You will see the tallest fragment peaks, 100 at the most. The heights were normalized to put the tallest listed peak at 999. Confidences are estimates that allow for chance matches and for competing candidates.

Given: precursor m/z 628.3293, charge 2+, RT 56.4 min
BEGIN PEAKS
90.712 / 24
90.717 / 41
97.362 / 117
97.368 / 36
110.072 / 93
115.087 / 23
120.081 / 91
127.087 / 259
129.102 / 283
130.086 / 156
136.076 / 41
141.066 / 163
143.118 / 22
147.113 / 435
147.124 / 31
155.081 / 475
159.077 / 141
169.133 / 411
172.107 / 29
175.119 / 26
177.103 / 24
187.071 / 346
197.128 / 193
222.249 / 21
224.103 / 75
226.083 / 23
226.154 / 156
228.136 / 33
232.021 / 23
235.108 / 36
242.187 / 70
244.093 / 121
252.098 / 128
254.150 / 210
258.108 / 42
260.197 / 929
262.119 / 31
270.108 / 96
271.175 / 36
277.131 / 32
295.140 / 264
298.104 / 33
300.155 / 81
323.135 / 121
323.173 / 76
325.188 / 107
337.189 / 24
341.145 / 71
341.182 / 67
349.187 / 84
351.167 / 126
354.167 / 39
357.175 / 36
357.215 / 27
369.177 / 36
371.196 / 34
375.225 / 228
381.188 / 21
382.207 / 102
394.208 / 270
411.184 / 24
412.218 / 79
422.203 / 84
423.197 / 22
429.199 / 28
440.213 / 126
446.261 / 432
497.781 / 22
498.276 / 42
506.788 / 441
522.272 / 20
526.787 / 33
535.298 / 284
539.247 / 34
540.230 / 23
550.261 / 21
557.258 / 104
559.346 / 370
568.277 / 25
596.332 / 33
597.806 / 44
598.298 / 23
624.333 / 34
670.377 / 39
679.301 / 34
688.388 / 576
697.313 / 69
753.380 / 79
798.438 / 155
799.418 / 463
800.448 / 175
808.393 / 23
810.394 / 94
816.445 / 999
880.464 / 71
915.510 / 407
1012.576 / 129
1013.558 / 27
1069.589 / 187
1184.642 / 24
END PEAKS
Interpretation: ADGPVQEIADLK, secure
Molecular formula: C54H90N14O20
Monoisotopic mass: 1254.6456 Da
Backbone bonds with an ion: 10 of 11
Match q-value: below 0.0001
Protein: NlpA lipoprotein (Pden_0036, A1AY09)
Organism: Paracoccus denitrificans
Order not shown by the fragments: A1-D2
Assignments: {"816.445": "y7", "260.197": "y2", "688.388": "y6", "155.081": "GP internal", "799.418": "y7-NH3", "506.788": "y9^2", "147.113": "y1", "446.261": "y4", "169.133": "PV-CO internal", "915.510": "y8", "559.346": "y5", "187.071": "b2", "535.298": "y10^2", "129.102": "y1-H2O", "127.087": "GP-CO internal", "375.225": "y3", "254.150": "GPV internal", "197.128": "PV internal", "1069.589": "y10", "130.086": "y1-NH3", "798.438": "y7-H2O", "159.077": "a2", "1012.576": "y9", "440.213": "b5", "244.093": "b3", "323.135": "b4-H2O", "325.188": "PVQ internal", "382.207": "GPVQ internal", "270.108": "DGP internal", "810.394": "b8", "422.203": "b5-H2O", "300.155": "IAD internal", "412.218": "a5", "341.145": "b4", "242.187": "y2-H2O", "697.313": "b7", "498.276": "y9-NH3^2", "258.108": "QE internal", "670.377": "y6-H2O", "369.177": "DGPV internal", "357.175": "VQE internal", "679.301": "b7-H2O", "526.787": "y10-NH3^2", "228.136": "VQ internal", "429.199": "EIAD internal", "357.215": "y3-H2O", "568.277": "b6", "226.083": "b3-H2O", "497.781": "y9-H2O^2", "550.261": "b6-H2O"}

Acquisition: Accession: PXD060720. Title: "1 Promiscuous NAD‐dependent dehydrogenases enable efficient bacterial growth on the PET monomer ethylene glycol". The sample under study is from Paracoccus denitrificans SD1. Sample conditions: material: cells. The sample was digested using trypsin. Instrument: Orbitrap Exploris 480, HCD.